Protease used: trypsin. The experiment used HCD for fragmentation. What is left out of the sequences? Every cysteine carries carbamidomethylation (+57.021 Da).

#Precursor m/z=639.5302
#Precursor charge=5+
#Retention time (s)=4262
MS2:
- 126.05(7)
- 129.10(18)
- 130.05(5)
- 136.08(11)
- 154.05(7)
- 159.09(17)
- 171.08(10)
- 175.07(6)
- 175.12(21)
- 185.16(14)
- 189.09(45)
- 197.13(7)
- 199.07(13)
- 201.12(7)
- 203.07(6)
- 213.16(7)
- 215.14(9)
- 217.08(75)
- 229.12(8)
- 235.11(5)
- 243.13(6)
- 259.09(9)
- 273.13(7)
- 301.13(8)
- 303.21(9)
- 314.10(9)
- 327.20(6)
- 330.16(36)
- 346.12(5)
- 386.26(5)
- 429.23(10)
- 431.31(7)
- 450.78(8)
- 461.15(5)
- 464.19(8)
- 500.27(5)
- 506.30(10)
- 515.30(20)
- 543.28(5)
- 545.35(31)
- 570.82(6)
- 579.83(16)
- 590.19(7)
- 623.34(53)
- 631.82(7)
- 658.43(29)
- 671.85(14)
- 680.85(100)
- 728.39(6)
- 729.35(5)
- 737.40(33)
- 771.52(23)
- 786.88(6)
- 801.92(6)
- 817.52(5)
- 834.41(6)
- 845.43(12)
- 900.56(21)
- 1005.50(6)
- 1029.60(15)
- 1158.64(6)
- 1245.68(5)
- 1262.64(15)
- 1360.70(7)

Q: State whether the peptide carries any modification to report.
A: None.

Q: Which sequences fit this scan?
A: SELVNWYLKEIESEIDSEEELINKKR [very high, 99%]

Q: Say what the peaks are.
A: 175.12 [y1 +R] | 303.21 [y2 +K] | 431.31 [y3 +K] | 545.35 [y4 +N] | 658.43 [y5 +I] | 771.52 [y6 +L] | 386.26 [y6++] | 900.56 [y7 +E] | 450.78 [y7++] | 1029.60 [y8 +E] | 515.30 [y8++] | 1158.64 [y9 +E] | 579.83 [y9++] | 1245.68 [y10 +S] | 623.34 [y10++] | 1360.70 [y11 +D] | 680.85 [y11++] | 737.40 [y12++ +I] | 801.92 [y13++ +E] | 845.43 [y14++ +S] | 217.08 [b2 +SE] | 330.16 [b3 +L] | 429.23 [b4 +V] | 543.28 [b5 +N] | 729.35 [b6 +W] | 1005.50 [b8 +YL] | 1262.64 [b10 +KE] | 631.82 [b10++] | 506.30 [y8-H2O++] | 570.82 [y9-H2O++] | 671.85 [y11-H2O++] | 728.39 [y12-H2O++] | 199.07 [b2-H2O] | 189.09 [a2] | 175.07 [internal-DS-CO] | 185.16 [internal-LV-CO] | 201.12 [internal-ID-CO] | 203.07 [internal-DS] | 213.16 [internal-LV] | 215.14 [internal-EL-CO] | 229.12 [internal-ID] | 243.13 [internal-EL] | 259.09 [internal-EE] | 273.13 [internal-NW-CO] | 301.13 [internal-NW] | 327.20 [internal-LVN] | 346.12 [internal-ESE] | 461.15 [internal-DSEE] | 464.19 [internal-NWY] | 500.27 [internal-KEIE] | 136.08 [immonium Y] | 159.09 [immonium W]

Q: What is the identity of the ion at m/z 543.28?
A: m/z 543.28 is labelled b5, which refers to the first 5 residues (SELVN), charge 1+.

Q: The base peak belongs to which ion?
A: m/z 680.85 corresponds to y11++, i.e. the last 11 residues (DSEEELINKKR), charge 2+.

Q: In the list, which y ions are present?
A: y1, y2, y3, y4, y5, y6, y7, y8, y9, y10, y11, y12, y13 and y14.